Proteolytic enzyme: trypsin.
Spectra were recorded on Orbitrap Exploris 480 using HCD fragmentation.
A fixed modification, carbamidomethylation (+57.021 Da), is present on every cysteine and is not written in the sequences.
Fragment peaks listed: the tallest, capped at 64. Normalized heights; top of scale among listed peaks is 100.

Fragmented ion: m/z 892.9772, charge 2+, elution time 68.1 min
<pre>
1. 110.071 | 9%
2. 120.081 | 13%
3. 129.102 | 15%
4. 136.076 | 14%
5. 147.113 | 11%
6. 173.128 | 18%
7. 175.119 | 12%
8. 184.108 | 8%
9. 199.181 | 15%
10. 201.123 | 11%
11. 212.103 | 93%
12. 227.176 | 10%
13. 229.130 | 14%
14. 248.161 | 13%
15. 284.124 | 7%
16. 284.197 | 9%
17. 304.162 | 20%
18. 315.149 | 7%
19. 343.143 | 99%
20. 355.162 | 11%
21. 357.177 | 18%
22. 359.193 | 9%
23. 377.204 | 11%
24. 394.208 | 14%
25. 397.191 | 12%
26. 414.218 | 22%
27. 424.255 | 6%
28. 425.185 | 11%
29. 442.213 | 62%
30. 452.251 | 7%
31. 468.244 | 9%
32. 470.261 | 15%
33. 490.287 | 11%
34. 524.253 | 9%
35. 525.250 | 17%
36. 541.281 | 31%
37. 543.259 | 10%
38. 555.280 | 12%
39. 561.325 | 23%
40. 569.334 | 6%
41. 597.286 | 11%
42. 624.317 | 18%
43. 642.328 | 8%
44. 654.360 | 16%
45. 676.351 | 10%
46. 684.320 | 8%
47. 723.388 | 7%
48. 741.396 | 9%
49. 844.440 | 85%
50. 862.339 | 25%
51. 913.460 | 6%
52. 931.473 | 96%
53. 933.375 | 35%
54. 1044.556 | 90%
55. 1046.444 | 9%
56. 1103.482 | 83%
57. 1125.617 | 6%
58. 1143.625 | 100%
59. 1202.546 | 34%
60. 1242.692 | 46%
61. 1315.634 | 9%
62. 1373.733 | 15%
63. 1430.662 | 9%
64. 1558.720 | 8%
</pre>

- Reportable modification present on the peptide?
  Modifications to report: none.

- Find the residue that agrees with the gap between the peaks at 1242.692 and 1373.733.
  They sit 131.041 apart, and that matches methionine (M) (residue mass 131.040).

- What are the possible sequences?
  SLPNMVVLSPADAIETK
How sure: confident

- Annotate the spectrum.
  129.102 = y1-H2O; 147.113 = y1; 173.128 = a2; 184.108 = int(PN-CO); 201.123 = b2; 212.103 = int(PN); 248.161 = y2; 284.124 = int(PAD); 343.143 = int(PNM); 355.162 = int(PADA); 359.193 = y3-H2O; 377.204 = y3; 394.208 = b4-H2O; 442.213 = int(PNMV); 468.244 = int(PADAI); 490.287 = y4; 525.250 = b5-H2O; 541.281 = int(PNMVV); 543.259 = b5; 561.325 = y5; 597.286 = int(PADAIE); 624.317 = b6-H2O; 642.328 = b6; 654.360 = int(PNMVVL); 676.351 = y6; 723.388 = b7-H2O; 741.396 = b7; 844.440 = y8; 913.460 = y9-H2O; 931.473 = y9; 1044.556 = y10; 1125.617 = y11-H2O; 1143.625 = y11; 1242.692 = y12; 1373.733 = y13

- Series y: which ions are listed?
  y1, y2, y3, y4, y5, y6, y8, y9, y10, y11, y12 and y13.

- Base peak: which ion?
  It is y11 at m/z 1143.625: the last 11 residues (VLSPADAIETK), charge 1+.

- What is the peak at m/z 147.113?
  m/z: 147.113 | Ion: y1 | Description: the last residue (K), charge 1+